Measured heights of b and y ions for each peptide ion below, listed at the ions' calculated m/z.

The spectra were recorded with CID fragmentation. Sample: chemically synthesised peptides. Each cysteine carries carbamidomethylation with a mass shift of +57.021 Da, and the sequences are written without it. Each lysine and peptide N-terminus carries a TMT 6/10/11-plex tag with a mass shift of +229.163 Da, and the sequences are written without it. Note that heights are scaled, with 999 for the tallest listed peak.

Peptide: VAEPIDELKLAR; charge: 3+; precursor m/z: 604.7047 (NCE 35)
mz[1283.788]=20 = y9; mz[983.525]=60 = b7; mz[958.625]=10 = y6; mz[854.482]=320 = b6; mz[829.582]=529 = y5;
mz[819.498]=350 = b11++; mz[783.979]=160 = b10++; mz[742.438]=120 = y11++; mz[739.455]=30 = b5; mz[727.437]=190 = b9++;
mz[716.498]=20 = y4; mz[706.919]=50 = y10++; mz[642.398]=270 = y9++; mz[626.371]=20 = b4; mz[537.329]=30 = y7++;
mz[529.318]=340 = b3; mz[479.816]=999 = y6++; mz[415.295]=240 = y5++; mz[400.276]=50 = b2; mz[359.240]=20 = y3;
mz[358.753]=20 = y4++; mz[329.239]=70 = b1; mz[175.119]=20 = y1

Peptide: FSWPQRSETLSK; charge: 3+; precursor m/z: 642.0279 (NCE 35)
mz[1118.594]=43 = b7; mz[893.514]=500 = y6; mz[875.461]=695 = b5; mz[806.482]=195 = y5; mz[774.423]=999 = y11++;
mz[747.403]=22 = b4; mz[730.907]=434 = y10++; mz[677.440]=782 = y4; mz[674.846]=152 = b9++; mz[650.350]=521 = b3;
mz[624.322]=782 = b8++; mz[589.341]=43 = y8++; mz[576.392]=369 = y3; mz[559.801]=65 = b7++; mz[525.311]=152 = y7++;
mz[516.285]=456 = b6++; mz[464.271]=478 = b2; mz[463.308]=673 = y2; mz[447.261]=22 = y6++; mz[377.239]=304 = b1;
mz[376.276]=261 = y1

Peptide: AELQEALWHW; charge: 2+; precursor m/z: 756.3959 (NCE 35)
mz[1211.584]=10 = y9; mz[1170.636]=819 = b8; mz[1082.542]=20 = y8; mz[984.556]=999 = b7; mz[871.472]=360 = b6;
mz[841.399]=20 = y6; mz[800.435]=180 = b5; mz[712.357]=70 = y5; mz[671.393]=80 = b4; mz[654.351]=809 = b9++;
mz[641.319]=50 = y4; mz[543.334]=50 = b3; mz[528.235]=110 = y3; mz[430.250]=60 = b2; mz[342.156]=300 = y2;
mz[301.207]=10 = b1

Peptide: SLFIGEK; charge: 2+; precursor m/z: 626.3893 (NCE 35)
mz[935.576]=270 = y6; mz[876.503]=310 = b6; mz[822.492]=589 = y5; mz[747.460]=120 = b5; mz[690.439]=490 = b4;
mz[675.424]=609 = y4; mz[577.355]=819 = b3; mz[562.340]=999 = y3; mz[505.318]=120 = y2; mz[430.286]=420 = b2;
mz[376.276]=420 = y1; mz[317.202]=350 = b1

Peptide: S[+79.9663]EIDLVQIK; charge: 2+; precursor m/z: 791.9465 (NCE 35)
mz[1207.617]=280 = b8; mz[1186.724]=300 = y8; mz[1094.533]=240 = b7; mz[1057.682]=280 = y7; mz[966.475]=430 = b6;
mz[944.598]=480 = y6; mz[867.406]=260 = b5; mz[829.571]=999 = y5; mz[754.322]=689 = b4; mz[716.487]=390 = y4;
mz[639.295]=250 = b3; mz[617.418]=709 = y3; mz[593.866]=20 = y8++; mz[529.345]=80 = y7++; mz[526.211]=70 = b2;
mz[489.360]=380 = y2; mz[415.289]=10 = y5++; mz[397.169]=160 = b1; mz[376.276]=599 = y1

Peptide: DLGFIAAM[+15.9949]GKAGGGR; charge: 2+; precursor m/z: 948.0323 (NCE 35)
mz[1550.867]=91 = y14; mz[1120.609]=91 = y10; mz[846.492]=182 = b6; mz[831.500]=182 = y7; mz[775.455]=999 = b5;
mz[662.371]=182 = b4; mz[345.197]=182 = b1

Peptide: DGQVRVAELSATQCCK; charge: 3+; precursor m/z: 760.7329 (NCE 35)
mz[1197.679]=43 = b9; mz[1196.596]=87 = y8; mz[1084.595]=87 = b8; mz[1083.512]=109 = y7; mz[996.480]=87 = y6;
mz[968.501]=304 = y15++; mz[955.552]=22 = b7; mz[952.961]=65 = b15++; mz[939.990]=65 = y14++; mz[925.443]=130 = y5;
mz[884.515]=22 = b6; mz[875.961]=65 = y13++; mz[872.946]=43 = b14++; mz[826.427]=43 = y12++; mz[824.396]=109 = y4;
mz[792.931]=130 = b13++; mz[785.447]=43 = b5; mz[748.376]=87 = y11++; mz[728.901]=999 = b12++; mz[698.842]=87 = y10++;
mz[696.337]=413 = y3; mz[678.378]=217 = b11++; mz[663.323]=43 = y9++; mz[642.859]=195 = b10++; mz[629.346]=152 = b4;
mz[599.343]=109 = b9++; mz[598.802]=22 = y8++; mz[542.801]=348 = b8++; mz[536.306]=217 = y2; mz[530.277]=109 = b3;
mz[478.280]=43 = b7++; mz[442.761]=22 = b6++; mz[412.701]=22 = y4++; mz[402.219]=22 = b2; mz[393.227]=43 = b5++;
mz[376.276]=261 = y1; mz[345.197]=130 = b1

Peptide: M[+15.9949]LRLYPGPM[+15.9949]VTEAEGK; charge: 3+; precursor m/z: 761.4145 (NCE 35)
mz[925.473]=999 = b14++; mz[863.467]=999 = y6; mz[860.952]=500 = b13++; mz[825.433]=999 = b12++; mz[710.388]=500 = b10++;
mz[680.853]=999 = y11++; mz[660.854]=500 = b9++; mz[633.377]=999 = y4; mz[562.340]=999 = y3; mz[433.297]=999 = y2

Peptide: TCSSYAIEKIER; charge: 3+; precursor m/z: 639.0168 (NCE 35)
mz[1584.825]=20 = y11; mz[1424.795]=10 = y10; mz[1250.731]=10 = y8; mz[1141.540]=130 = b8; mz[1087.667]=40 = y7;
mz[1016.630]=40 = y6; mz[1012.497]=80 = b7; mz[903.546]=90 = y5; mz[899.413]=260 = b6; mz[870.966]=999 = b11++;
mz[828.376]=140 = b5; mz[806.444]=280 = b10++; mz[792.916]=210 = y11++; mz[774.503]=70 = y4; mz[749.902]=280 = b9++;
mz[712.901]=100 = y10++; mz[669.385]=50 = y9++; mz[665.313]=180 = b4; mz[625.869]=90 = y8++; mz[578.281]=70 = b3;
mz[544.337]=70 = y7++; mz[508.819]=90 = y6++; mz[491.249]=60 = b2; mz[452.277]=60 = y5++; mz[417.246]=50 = y3;
mz[387.755]=380 = y4++; mz[331.218]=70 = b1; mz[304.162]=40 = y2